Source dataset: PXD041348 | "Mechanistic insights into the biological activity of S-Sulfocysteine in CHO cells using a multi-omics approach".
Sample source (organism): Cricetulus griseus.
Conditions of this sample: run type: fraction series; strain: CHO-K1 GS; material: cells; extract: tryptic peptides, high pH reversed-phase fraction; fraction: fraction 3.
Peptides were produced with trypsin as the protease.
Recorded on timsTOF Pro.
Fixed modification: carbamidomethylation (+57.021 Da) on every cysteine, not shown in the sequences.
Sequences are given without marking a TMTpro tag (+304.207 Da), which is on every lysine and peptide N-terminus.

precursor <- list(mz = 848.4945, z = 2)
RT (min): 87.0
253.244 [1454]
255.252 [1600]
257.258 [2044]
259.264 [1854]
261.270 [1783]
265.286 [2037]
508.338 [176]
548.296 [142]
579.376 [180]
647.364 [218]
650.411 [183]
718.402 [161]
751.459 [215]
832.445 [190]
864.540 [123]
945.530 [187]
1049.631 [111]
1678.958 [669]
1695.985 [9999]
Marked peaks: 508.338 = y2 | 579.376 = y3 | 650.411 = y4 | 751.459 = y5 | 864.540 = y6 | 1049.631 = y8 | 548.296 = b2 | 647.364 = b3 | 718.402 = b4 | 832.445 = b5 | 945.530 = b6 | 1695.985 = precursor
Call: NEVANLTAAGK, 90%
Elemental formula: C61[13C]14H128N16[15N]4O23 | Calculated mass: 1694.9812 Da | Share of listed intensity explained: 51% | Cleavages seen: 8 of 10 | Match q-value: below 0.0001 | Protein match: ATP synthase subunit gamma (LOC100760824, G3GR61) | Residues: 116-126 | Organism: Cricetulus griseus | Observed mass: 1694.974 Da